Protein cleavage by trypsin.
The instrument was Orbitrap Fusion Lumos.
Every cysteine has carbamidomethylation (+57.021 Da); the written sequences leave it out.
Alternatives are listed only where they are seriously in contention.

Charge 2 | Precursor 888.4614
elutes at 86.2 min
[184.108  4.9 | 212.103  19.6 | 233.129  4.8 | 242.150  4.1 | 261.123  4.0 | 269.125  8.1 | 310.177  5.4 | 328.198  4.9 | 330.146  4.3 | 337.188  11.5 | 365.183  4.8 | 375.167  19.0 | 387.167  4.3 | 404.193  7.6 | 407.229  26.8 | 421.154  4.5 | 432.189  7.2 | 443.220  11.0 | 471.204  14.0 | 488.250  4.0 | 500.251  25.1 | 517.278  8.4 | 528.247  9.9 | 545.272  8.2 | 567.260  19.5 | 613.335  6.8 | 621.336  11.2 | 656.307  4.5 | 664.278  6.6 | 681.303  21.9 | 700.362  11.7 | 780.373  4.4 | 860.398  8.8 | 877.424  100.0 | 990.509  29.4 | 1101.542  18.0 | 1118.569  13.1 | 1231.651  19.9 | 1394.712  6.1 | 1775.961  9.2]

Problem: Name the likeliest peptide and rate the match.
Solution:
* LGPNYLQLPVNCPYK	99%

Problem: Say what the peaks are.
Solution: int PN-CO at 184.108 | int PN at 212.103 | int PY-CO at 233.129 | int LQ at 242.150 | int PY at 261.123 | int GPN at 269.125 | y2 at 310.177 | b4-NH3 at 365.183 | int PNY at 375.167 | y3 at 407.229 | int CPY at 421.154 | int GPNY at 432.189 | int PVNC at 471.204 | int PNYL at 488.250 | a5 at 517.278 | b5-NH3 at 528.247 | b5 at 545.272 | y4 at 567.260 | y5-NH3 at 664.278 | y5 at 681.303 | y6 at 780.373 | y7-NH3 at 860.398 | y7 at 877.424 | y8 at 990.509 | y9-NH3 at 1101.542 | y9 at 1118.569 | y10 at 1231.651 | y11 at 1394.712

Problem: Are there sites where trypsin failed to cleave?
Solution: No site was missed.

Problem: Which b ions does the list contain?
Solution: b5.